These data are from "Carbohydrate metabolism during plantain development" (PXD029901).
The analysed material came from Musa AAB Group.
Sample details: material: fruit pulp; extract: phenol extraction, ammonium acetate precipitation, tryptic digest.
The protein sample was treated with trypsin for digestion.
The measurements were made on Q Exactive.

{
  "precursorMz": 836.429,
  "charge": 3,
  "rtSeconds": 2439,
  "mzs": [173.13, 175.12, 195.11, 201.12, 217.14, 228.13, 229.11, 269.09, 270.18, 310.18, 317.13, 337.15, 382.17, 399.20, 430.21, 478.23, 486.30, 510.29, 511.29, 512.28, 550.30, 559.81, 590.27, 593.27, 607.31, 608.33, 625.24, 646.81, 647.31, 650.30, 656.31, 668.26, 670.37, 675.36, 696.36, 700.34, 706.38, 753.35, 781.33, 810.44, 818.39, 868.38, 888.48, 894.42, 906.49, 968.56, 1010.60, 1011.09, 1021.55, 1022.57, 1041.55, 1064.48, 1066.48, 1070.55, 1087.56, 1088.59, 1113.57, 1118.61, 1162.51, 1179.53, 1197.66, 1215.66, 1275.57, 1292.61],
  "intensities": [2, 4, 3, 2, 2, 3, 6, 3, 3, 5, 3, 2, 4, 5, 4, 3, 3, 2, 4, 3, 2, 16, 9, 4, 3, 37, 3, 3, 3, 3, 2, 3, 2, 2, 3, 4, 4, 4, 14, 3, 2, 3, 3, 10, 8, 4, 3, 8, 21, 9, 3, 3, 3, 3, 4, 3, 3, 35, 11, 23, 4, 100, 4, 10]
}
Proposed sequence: IGVC[Carbamidomethyl]YGMLGNNLPPPSEVVSLYK
Match confidence: 99%
Modified residues: carbamidomethylation on C4
Formula: C113H179N27O33S2
Cleavages seen: 12 of 22
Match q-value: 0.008
Termini: one end was not made by the enzyme
Peak annotations: 310.18 [y2], 510.29 [y4], 1021.55 [y9], 511.29 [y9 2+], 1118.61 [y10], 559.81 [y10 2+], 1215.66 [y11], 608.33 [y11 2+], 270.18 [b3], 430.21 [b4], 593.27 [b5], 650.30 [b6], 781.33 [b7], 894.42 [b8], 1179.53 [b11], 1292.61 [b12], 906.49 [y8-H2O], 1197.66 [y11-H2O], 1162.51 [b11-NH3], 1275.57 [b12-NH3], 173.13 [int. SL-CO], 195.11 [int. PP], 201.12 [int. SL], 228.13 [int. NL], 317.13 [int. GVC[Carbamidomethyl]], 399.20 [int. LGNN], 607.31 [int. PPPSEV]